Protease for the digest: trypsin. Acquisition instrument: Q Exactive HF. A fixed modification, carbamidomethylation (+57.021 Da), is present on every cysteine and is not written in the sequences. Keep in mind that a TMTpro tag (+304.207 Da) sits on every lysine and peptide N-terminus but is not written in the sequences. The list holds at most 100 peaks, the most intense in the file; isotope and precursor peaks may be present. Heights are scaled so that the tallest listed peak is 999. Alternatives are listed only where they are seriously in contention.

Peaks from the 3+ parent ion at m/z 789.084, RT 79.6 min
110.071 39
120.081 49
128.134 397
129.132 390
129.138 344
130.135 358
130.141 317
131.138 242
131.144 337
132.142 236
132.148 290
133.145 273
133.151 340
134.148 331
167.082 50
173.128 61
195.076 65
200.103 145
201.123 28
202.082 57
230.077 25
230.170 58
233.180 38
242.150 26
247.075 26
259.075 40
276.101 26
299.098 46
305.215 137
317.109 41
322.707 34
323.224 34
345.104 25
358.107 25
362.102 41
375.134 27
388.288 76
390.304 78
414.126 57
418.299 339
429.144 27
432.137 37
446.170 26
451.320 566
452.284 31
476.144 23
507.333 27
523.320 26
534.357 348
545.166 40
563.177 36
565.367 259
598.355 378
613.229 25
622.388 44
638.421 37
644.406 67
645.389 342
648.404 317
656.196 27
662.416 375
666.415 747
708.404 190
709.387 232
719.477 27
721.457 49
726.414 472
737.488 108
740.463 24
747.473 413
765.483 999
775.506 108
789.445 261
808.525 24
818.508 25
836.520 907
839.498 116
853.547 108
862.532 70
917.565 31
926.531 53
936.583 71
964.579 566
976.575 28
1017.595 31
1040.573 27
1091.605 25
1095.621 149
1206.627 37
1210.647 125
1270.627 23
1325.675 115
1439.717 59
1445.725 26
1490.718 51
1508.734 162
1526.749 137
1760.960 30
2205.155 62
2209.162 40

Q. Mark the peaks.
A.
451.320,y1
598.355,y2
726.414,y3
839.498,y4
926.531,y5
1040.573,y6
1270.627,y8
418.299,b1
565.367,b2
666.415,b3
765.483,b4
836.520,b5
964.579,b6
1095.621,b7
1210.647,b8
1325.675,b9
1439.717,b10
1526.749,b11
534.357,y2-CH4SO
662.416,y3-CH4SO
708.404,y3-H2O
709.387,y3-NH3
862.532,y5-CH4SO
976.575,y6-CH4SO
1091.605,y7-CH4SO
1206.627,y8-CH4SO
648.404,b3-H2O
747.473,b4-H2O
818.508,b5-H2O
1508.734,b11-H2O
390.304,a1
638.421,a3
737.488,a4
808.525,a5
936.583,a6
173.128,internal TV-CO
200.103,internal AQ
201.123,internal TV
202.082,internal NS
230.077,internal DN
242.150,internal IQ
247.075,internal MD
276.101,internal QM[Oxidation]
299.098,internal DNS-H2O
317.109,internal DNS
345.104,internal DDN
362.102,internal MDD
375.134,internal QMD
432.137,internal DDNS
446.170,internal AQMD
476.144,internal MDDN
120.081,imm(F)
305.215,tag ion
128.134,reporter
129.132,reporter
129.138,reporter
130.135,reporter
130.141,reporter
131.138,reporter
131.144,reporter
132.142,reporter
132.148,reporter
133.145,reporter
133.151,reporter
134.148,reporter

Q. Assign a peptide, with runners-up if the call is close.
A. IFTVAQMDDNSIQM[Oxidation]K (0.99)

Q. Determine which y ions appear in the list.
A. y1, y2, y3, y4, y5, y6 and y8.

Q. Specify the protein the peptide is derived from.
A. Solute carrier family 12 member 4 (Slc12a4, Q63632), residues 878 to 892 (shared; other genes: 1).